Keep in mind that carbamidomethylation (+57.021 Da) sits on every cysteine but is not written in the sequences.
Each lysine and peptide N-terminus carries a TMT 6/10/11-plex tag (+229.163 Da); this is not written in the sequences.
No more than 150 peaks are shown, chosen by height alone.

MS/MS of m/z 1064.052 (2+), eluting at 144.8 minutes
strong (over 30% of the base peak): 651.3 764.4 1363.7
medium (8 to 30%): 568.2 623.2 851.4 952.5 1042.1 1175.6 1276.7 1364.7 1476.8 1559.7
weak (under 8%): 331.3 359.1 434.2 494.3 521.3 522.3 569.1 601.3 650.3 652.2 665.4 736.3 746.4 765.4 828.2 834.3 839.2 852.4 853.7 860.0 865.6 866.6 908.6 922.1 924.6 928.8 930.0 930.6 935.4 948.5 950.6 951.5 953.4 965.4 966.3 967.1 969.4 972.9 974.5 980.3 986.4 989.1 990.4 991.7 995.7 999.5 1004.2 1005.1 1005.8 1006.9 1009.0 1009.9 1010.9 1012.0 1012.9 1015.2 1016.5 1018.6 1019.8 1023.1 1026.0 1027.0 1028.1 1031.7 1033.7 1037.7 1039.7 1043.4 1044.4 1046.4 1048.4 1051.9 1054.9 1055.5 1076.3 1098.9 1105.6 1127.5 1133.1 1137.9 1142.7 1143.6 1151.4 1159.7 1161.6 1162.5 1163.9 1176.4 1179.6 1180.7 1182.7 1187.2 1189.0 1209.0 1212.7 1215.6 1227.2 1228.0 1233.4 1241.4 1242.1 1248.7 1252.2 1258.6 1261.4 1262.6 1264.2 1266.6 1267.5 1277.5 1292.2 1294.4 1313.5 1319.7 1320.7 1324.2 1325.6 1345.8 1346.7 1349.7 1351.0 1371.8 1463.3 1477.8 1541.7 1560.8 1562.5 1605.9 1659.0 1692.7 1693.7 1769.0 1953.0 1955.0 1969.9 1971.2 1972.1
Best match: EYEIPSNLTPADVFFR (prob. 99%)
Calculated monoisotopic mass: 2126.0887 Da
Intensity explained: 55%
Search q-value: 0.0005
From protein: Nuclear pore complex protein Nup133 (NUP133, Q8WUM0)
Residues: 676-691
Species: Homo sapiens
Neutral mass: 2126.089 Da
Residues the ladder does not order: E1-Y2, N7-L8, P10-D12
Fragment ions:
y_12	1363.7
b_3	651.3
b_4	764.4
y_4	568.2
y_12+i	1364.7
b_12	1559.7
y_7	851.4
y_13	1476.8
b_8	1175.6
b_9	1276.7
a_3	623.2
y_8	952.5
b_2	522.3
b_3+i	652.2
b_4+i	765.4
b_8+i	1176.4
y_8+i	953.4
y_14	1605.9
b_6	948.5
a_1	331.3
y_7+i	852.4
y_4+i	569.1
y_13+i	1477.8
a_2	494.3
b_15	1953.0
b_13	1659.0
b_4-H2O	746.4
y_10	1179.6
y_7-NH3	834.3
b_12+i	1560.8
y_10+i	1180.7
b_9+i	1277.5
y_10-H2O	1161.6
y_11	1266.6
y_8-NH3	935.4
y_5-H2O	665.4
b_9-H2O	1258.6

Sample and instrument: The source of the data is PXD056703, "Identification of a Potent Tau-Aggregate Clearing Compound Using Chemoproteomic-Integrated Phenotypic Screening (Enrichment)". Sample organism: Homo sapiens. Sample conditions: strain: SH-SY5Y; material: cell lysate; extract: streptavidin enrichment of probe-labelled proteins. The proteins had been digested by trypsin. Setup: Orbitrap Fusion Lumos, CID. Low-resolution MS/MS; allow 0.5 m/z on fragment masses.